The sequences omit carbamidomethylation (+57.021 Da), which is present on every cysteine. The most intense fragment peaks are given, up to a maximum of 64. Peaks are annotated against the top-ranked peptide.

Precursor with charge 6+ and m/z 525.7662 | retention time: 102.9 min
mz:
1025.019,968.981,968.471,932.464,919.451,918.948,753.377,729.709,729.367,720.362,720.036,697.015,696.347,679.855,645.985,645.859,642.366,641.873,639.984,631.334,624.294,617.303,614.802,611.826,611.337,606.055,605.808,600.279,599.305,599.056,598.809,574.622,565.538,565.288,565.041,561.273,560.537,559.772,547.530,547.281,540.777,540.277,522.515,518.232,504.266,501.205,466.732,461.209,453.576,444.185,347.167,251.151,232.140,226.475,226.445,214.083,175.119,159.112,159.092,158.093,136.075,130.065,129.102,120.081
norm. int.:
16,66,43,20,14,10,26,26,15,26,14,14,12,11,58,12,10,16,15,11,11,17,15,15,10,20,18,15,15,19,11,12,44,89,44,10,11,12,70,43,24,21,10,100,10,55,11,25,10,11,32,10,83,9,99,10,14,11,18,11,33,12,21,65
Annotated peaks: y1 +R at 175.119; y2 +G at 232.140; y3 +D at 347.167; y4 +N at 461.209; y5 +G at 518.232; y6 +V at 617.303; b6 at 631.334; b12++ at 611.337; b13++ +H at 679.855; b13+++ at 453.576; b16+++ +FTD at 574.622; b18++ +VD at 968.471; b18+++ at 645.985; b19++ +L at 1025.019; b20+++ +H at 729.367; y1-NH3 at 158.093; y4-NH3 at 444.185; y5-NH3 at 501.205; y6-NH3 at 600.279; y11-H2O++ at 598.809; y11-NH3++ at 599.305; b10-H2O++ at 504.266; a2 at 159.112; internal-HL at 251.151; F immonium at 120.081; Y immonium at 136.075
Interpretation: VSGHLHVGHTPVHFTDVDLHAYIVGNDGR [firm]
Modified residues: none; Formula: C140H209N43O41; Calculated mass: 3148.5591 Da; Precursor error: -1.8 ppm; Explained intensity: 43%; From protein: Nidogen-2 (NID2, Q14112); Residues whose order the peaks leave open: V1-H6, V7-V12, F14-D16, V17-D18, A21-I23

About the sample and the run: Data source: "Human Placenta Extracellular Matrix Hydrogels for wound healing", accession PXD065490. Organism(s): Homo sapiens. Sample conditions: material: decellularized placental extracellular matrix. The digestion used trypsin. The mass spectrometer was Orbitrap Exploris 480.